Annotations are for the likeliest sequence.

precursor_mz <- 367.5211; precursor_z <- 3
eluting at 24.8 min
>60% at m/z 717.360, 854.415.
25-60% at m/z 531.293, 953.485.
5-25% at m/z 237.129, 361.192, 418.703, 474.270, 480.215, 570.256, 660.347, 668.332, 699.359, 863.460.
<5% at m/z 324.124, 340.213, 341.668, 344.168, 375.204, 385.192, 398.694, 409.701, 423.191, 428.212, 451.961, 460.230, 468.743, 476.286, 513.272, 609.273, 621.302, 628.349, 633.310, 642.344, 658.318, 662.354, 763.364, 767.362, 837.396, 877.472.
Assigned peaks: 361.192 -> y2 +RW; 474.270 -> y3 +L; 531.293 -> y4 +G; 660.347 -> y5 +E; 717.360 -> y6 +G; 854.415 -> y7 +H; 953.485 -> y8 +V; 570.256 -> b5; 344.168 -> y2-NH3; 642.344 -> y5-H2O; 699.359 -> y6-H2O; 837.396 -> y7-NH3; 418.703 -> y7-H2O++; 468.743 -> y8-NH3++; 609.273 -> b6-H2O; 237.129 -> int VH; 324.124 -> int HGE; 423.191 -> int VHGE
Interpretation: FVHGEGLRW (confidence 99%)
Mods: none | Chemical formula: C52H73N15O12 | Calculated monoisotopic mass: 1099.5563 Da | Precursor error: -13.5 ppm | Share of listed intensity explained: 81% | Bond coverage: 7 of 8 | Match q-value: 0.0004 | Protein: Translocator protein (TSPO, P30536) | Protein positions: 25-33 | Residues whose order the peaks leave open: R8-W9

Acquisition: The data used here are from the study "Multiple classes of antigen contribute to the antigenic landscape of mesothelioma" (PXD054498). The sample was prepared from Homo sapiens. Recorded for this sample: material: pleural effusion cells; clinical group: epithelioid malignant pleural mesothelioma; extract: HLA class I peptides (W6/32 immunoprecipitation). Prep note: protease digestion skipped. Recorded on Bruker Daltonics timsTOF series.